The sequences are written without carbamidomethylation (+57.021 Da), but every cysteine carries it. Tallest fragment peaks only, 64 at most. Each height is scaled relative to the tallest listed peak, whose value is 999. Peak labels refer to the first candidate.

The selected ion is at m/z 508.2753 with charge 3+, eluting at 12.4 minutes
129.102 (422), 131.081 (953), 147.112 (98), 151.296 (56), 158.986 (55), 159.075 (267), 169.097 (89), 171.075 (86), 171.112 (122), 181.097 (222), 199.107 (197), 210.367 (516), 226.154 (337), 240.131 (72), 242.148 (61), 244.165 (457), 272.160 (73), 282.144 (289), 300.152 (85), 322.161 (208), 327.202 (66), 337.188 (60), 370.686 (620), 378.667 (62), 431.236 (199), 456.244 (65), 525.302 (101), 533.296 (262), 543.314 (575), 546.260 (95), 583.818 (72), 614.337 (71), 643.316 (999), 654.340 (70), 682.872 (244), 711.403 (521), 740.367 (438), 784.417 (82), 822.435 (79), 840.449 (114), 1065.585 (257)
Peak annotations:
147.112	y1
244.165	y2
543.314	y5
272.160	y5 2+
711.403	y7
840.449	y8
1065.585	y10
533.296	y10 2+
583.818	y11 2+
682.872	y13 2+
159.075	b2
129.102	y1-H2O
226.154	y2-H2O
327.202	y3-H2O
525.302	y5-H2O
822.435	y8-H2O
131.081	a2
169.097	internal AP
171.112	internal PT-CO
181.097	internal PT-H2O
199.107	internal PT
282.144	internal PTT-H2O
300.152	internal PTT
456.244	internal TPKE
654.340	internal PTTPKE
Potential peptides:
#1 SAPTTPKEPAPTTPK, probability 99%
Mods: none; Error: +0.1 ppm; Protein match: Proteoglycan 4 (PRG4, Q92954); Species: Homo sapiens; Measured neutral mass: 1521.804 Da

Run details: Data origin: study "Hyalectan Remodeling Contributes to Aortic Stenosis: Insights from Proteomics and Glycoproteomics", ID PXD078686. Species sampled: Homo sapiens. Human aortic valve leaflets from heart transplant donors (controls) and from patients with calcific aortic valve disease, the latter split into noncalcified and calcified regions, were profiled by extracellular matrix proteomics to study hyalectan remodelling. This dataset holds the guanidine hydrochloride (core matrisome) extracts. Conditions of this sample: material: aortic valve leaflet; extract: 4 M guanidine hydrochloride extract (core matrisome), deglycosylated. Enzyme used for proteolysis: trypsin. Data were collected with HCD fragmentation on Q Exactive HF.